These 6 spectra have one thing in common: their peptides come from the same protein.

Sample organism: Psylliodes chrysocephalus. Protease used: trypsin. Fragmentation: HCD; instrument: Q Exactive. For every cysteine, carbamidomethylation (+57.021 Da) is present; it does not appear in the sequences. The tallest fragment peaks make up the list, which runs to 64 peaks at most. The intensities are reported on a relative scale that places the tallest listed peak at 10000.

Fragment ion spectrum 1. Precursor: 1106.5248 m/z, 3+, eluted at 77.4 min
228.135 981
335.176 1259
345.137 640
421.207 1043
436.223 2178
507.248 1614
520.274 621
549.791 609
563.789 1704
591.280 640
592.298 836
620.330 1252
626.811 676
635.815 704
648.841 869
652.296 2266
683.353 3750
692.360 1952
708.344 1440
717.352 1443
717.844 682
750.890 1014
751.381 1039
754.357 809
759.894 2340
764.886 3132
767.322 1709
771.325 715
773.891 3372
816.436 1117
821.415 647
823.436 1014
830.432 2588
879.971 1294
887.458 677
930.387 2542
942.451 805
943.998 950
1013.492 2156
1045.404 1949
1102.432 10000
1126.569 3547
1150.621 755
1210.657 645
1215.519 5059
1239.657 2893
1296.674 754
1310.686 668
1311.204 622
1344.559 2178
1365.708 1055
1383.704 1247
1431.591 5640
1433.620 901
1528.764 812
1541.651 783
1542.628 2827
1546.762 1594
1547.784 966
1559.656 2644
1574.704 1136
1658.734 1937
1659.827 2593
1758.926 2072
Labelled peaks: {"int. VQ": 228.14, "y3": 335.18, "int. QSE": 345.14, "int. LGSY": 421.21, "y4": 436.22, "b9^2": 507.25, "b10^2": 563.79, "b11^2": 620.33, "b12^2": 648.84, "y6": 652.30, "b13-H2O^2": 683.35, "b13^2": 692.36, "b14-H2O^2": 764.89, "y7": 767.32, "y14-H2O^2": 771.33, "b14^2": 773.89, "b15-H2O^2": 821.42, "b15^2": 830.43, "b16^2": 879.97, "y8": 930.39, "b8": 942.45, "b17^2": 944.00, "b9": 1013.49, "y9": 1045.40, "y10": 1102.43, "b10": 1126.57, "y11": 1215.52, "b11": 1239.66, "b12": 1296.67, "y12": 1344.56, "b13-H2O": 1365.71, "b13": 1383.70, "y13": 1431.59, "b14-H2O": 1528.76, "y14-H2O": 1541.65, "y14-NH3": 1542.63, "b14": 1546.76, "y14": 1559.66, "y15": 1658.73, "b16": 1758.93}
ID: LPCSFVTHALLGSYLVQSELGDYDSETMGK
Certainty: 99%

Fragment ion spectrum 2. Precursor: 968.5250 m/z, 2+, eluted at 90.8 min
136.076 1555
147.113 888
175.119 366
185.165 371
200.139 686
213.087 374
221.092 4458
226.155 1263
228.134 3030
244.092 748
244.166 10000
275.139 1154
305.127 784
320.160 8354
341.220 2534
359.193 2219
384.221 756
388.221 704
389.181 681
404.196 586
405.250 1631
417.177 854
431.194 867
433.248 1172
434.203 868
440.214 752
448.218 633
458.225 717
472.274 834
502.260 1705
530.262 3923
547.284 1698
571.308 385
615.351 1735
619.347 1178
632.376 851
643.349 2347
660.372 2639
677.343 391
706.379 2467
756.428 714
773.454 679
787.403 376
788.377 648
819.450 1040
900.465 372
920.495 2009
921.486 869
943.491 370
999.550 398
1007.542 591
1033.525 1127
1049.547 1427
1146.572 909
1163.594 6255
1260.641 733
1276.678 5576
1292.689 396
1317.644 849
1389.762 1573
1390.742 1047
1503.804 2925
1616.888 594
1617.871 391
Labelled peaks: {"Y immonium": 136.08, "y1": 147.11, "int. IN-CO": 200.14, "int. DP": 213.09, "b2": 221.09, "y2-H2O": 226.16, "int. IN": 228.13, "int. NE": 244.09, "y2": 244.17, "b3": 320.16, "int. INL": 341.22, "y3": 359.19, "int. GVIN": 384.22, "a4": 405.25, "b4": 433.25, "int. INET": 458.23, "y4": 472.27, "b5-NH3": 530.26, "b5": 547.28, "y5": 619.35, "a6": 632.38, "b6-NH3": 643.35, "b6": 660.37, "y6": 706.38, "b7-NH3": 756.43, "b7": 773.45, "y9": 1049.55, "y10-NH3": 1146.57, "y10": 1163.59, "y11": 1276.68, "y12": 1389.76, "y13": 1503.80, "y14": 1616.89}
ID: YGVINLINETLSFIDPK
Certainty: 99%

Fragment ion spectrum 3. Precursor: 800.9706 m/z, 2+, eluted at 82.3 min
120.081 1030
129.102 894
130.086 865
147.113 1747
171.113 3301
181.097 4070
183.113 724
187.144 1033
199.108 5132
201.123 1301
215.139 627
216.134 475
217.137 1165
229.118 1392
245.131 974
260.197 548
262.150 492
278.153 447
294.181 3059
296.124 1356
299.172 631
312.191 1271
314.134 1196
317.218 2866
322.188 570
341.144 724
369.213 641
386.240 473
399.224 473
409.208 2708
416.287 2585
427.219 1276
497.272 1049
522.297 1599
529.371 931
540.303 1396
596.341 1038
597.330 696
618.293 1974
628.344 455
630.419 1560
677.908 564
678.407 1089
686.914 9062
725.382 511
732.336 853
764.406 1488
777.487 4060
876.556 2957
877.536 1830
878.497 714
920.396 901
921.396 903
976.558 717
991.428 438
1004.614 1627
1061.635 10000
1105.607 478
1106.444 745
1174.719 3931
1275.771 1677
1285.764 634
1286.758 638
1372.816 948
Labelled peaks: {"F immonium": 120.08, "y1-H2O": 129.10, "y1-NH3": 130.09, "y1": 147.11, "int. LG": 171.11, "int. PT-H2O": 181.10, "int. TL-CO": 187.14, "int. PT": 199.11, "a2": 201.12, "int. TL": 215.14, "b2": 229.12, "y2": 260.20, "int. PTL-H2O": 294.18, "int. DPT-H2O": 296.12, "int. LGQ": 299.17, "int. PTL": 312.19, "int. DPT": 314.13, "y3": 317.22, "int. PTLG": 369.21, "a4": 399.22, "b4-H2O": 409.21, "y4": 416.29, "b4": 427.22, "int. PTLGQ": 497.27, "b5-H2O": 522.30, "y5": 529.37, "b5": 540.30, "int. PTLGQV": 596.34, "b6": 597.33, "y6": 630.42, "y13-H2O^2": 677.91, "y13^2": 686.91, "b7": 725.38, "y7": 777.49, "y8": 876.56, "y9": 1004.61, "y10": 1061.64, "y11": 1174.72, "y12": 1275.77, "y13": 1372.82}
ID: LDPTLGQVFTIVGLK
Certainty: 99%

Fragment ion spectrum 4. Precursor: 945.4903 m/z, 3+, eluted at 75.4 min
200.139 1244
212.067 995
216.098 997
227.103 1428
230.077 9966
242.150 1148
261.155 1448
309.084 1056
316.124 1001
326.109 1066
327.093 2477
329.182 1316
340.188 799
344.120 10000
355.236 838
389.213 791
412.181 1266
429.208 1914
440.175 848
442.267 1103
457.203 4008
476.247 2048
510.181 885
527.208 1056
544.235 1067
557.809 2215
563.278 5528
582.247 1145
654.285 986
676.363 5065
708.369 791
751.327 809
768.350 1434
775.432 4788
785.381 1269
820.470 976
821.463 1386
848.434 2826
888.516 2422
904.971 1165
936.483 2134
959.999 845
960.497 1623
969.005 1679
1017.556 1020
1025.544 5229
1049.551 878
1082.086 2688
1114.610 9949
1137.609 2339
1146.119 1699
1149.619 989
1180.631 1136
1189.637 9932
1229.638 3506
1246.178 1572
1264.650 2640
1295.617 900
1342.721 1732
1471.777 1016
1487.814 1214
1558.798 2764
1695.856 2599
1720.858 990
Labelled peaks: {"b2-H2O": 212.07, "int. SQ": 216.10, "int. PE": 227.10, "b2": 230.08, "int. QI": 242.15, "y3": 261.16, "a3": 316.12, "b3-H2O": 326.11, "b3-NH3": 327.09, "int. LSQ": 329.18, "int. PEI": 340.19, "b3": 344.12, "int. QIL": 355.24, "y4": 389.21, "a4": 429.21, "b4-NH3": 440.18, "int. LSQI": 442.27, "b4": 457.20, "y5": 476.25, "b5-NH3": 527.21, "b5": 544.24, "y11^2": 557.81, "y6": 563.28, "b6-H2O": 654.29, "y7": 676.36, "b7-NH3": 768.35, "y8": 775.43, "b7": 785.38, "y16^2": 848.43, "y9": 888.52, "y17^2": 904.97, "y18-H2O^2": 960.00, "y18-NH3^2": 960.50, "y18^2": 969.01, "y10": 1017.56, "y19^2": 1025.54, "y20^2": 1082.09, "y11": 1114.61, "y21-NH3^2": 1137.61, "y21^2": 1146.12, "y22-H2O^2": 1180.63, "y22^2": 1189.64, "y12": 1229.64, "y23^2": 1246.18, "y13": 1342.72, "y14": 1471.78, "y15": 1558.80, "y16": 1695.86, "b15": 1720.86}
ID: DNNLSQILQIHSEIDPEIVISSQGGK
Certainty: 99%

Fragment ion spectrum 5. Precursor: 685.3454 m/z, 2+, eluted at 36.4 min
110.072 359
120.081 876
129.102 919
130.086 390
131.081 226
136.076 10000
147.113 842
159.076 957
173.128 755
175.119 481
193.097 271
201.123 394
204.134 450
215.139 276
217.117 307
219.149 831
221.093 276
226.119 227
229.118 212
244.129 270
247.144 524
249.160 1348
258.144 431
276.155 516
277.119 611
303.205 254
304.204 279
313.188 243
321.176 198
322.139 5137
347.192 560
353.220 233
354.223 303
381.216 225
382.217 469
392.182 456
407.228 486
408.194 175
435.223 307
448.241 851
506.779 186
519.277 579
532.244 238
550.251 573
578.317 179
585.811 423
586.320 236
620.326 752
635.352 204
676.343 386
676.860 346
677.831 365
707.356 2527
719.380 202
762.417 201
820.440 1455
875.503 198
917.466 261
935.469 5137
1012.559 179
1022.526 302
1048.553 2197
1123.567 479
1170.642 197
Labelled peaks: {"y1-H2O": 129.10, "y1-NH3": 130.09, "a2": 131.08, "Y immonium": 136.08, "y1": 147.11, "b2": 159.08, "int. LS-CO": 173.13, "int. GY-CO": 193.10, "int. LS": 201.12, "int. GY": 221.09, "int. ATA-H2O": 226.12, "int. ID": 229.12, "int. ATA": 244.13, "y2-H2O": 258.14, "y2": 276.16, "b3": 322.14, "y3": 347.19, "int. YID": 392.18, "a4": 407.23, "b4": 435.22, "y4": 448.24, "y5": 519.28, "b5-H2O": 532.24, "b5": 550.25, "y6": 620.33, "precursor-H2O^2": 676.34, "y7": 707.36, "y8": 820.44, "y9-H2O": 917.47, "y9": 935.47, "y10": 1048.55}
ID: TGYIDLSTATAEK
Certainty: 99%

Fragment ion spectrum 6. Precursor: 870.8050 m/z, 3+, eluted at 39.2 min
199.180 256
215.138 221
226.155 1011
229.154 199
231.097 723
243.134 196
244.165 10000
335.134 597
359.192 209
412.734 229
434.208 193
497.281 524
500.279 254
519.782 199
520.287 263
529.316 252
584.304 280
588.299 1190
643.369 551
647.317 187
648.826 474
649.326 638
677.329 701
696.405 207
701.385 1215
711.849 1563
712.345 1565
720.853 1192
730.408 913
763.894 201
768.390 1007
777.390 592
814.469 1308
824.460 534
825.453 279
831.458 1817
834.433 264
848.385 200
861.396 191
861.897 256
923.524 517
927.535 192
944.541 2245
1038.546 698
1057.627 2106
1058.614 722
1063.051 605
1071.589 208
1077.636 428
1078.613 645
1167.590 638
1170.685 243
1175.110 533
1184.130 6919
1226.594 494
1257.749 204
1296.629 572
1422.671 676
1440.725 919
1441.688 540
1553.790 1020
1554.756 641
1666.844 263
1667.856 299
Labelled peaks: {"a2": 215.14, "y2-H2O": 226.16, "int. ET": 231.10, "b2": 243.13, "y2": 244.17, "y3": 359.19, "b7^2": 412.73, "b4": 500.28, "b9^2": 519.78, "y10^2": 529.32, "b10^2": 584.30, "y6": 643.37, "b11^2": 648.83, "b11^2 isotope": 649.33, "b12^2": 677.33, "b6": 696.41, "b13-H2O^2": 711.85, "b13-NH3^2": 712.35, "b13^2": 720.85, "y7": 730.41, "b14-H2O^2": 768.39, "b14^2": 777.39, "b7": 824.46, "y8": 831.46, "b8": 923.52, "y9": 944.54, "b9": 1038.55, "y10": 1057.63, "b10": 1167.59, "b22-H2O^2": 1175.11, "b22^2": 1184.13, "y12": 1257.75, "b11": 1296.63, "b13-H2O": 1422.67, "b14": 1553.79, "b15": 1666.84, "b15 isotope": 1667.86}
ID: LETRPVQVDEEGSIIITSGVKDPK
Certainty: 99%

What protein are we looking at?
Moesin/ezrin/radixin homolog 1 (PSYICH_LOCUS12471, A0A9P0D1A4).